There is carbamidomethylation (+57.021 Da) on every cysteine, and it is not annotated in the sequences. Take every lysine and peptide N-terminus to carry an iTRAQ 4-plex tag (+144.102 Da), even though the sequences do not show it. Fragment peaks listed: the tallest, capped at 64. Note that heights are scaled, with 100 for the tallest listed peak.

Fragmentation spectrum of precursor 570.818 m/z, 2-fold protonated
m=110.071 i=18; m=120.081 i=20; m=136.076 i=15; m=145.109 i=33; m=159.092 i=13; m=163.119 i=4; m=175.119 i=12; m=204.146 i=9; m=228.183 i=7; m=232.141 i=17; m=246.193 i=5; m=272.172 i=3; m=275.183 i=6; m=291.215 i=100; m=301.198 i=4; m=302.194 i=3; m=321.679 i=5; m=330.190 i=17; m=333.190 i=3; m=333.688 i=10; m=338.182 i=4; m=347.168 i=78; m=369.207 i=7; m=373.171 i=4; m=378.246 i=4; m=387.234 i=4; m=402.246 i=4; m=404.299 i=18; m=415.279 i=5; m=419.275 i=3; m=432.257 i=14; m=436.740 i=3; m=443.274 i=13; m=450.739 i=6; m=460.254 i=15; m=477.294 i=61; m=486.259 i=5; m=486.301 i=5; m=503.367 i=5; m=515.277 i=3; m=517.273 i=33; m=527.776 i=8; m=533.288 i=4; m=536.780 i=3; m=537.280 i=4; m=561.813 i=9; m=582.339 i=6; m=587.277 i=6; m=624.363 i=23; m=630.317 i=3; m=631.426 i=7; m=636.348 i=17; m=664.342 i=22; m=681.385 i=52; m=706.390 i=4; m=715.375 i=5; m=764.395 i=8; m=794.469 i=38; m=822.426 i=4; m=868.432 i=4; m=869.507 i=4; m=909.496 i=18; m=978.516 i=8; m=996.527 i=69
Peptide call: SDLGFWK (99%)
Modifications: only the fixed ones
Calculated monoisotopic mass: 1139.6219 Da
Explained intensity: 62%
Bond coverage: 6 of 6
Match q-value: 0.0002
Precursor neutral mass: 1139.621 Da
Cleavage: one end was not made by the enzyme
Residues whose order the peaks leave open: none
Fragment matches:
- imm F, 120.08
- intact tag, 145.11
- imm W, 159.09
- a1, 204.15
- b1, 232.14
- y1, 291.22
- b2, 347.17
- a3, 432.26
- b3, 460.25
- y2, 477.29
- b4, 517.27
- p-H2O++, 561.81
- y3, 624.36
- a5, 636.35
- b5, 664.34
- y4, 681.39
- y5, 794.47
- y6, 909.50

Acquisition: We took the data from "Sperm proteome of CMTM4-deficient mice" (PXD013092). Derived from Mus musculus. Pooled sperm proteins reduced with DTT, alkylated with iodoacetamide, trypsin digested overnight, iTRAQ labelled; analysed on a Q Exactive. Experimental condition: material: sperm; itraq mix: Cmtm4 knockout and wild type. Enzyme used for proteolysis: trypsin. Spectrometer: Q Exactive.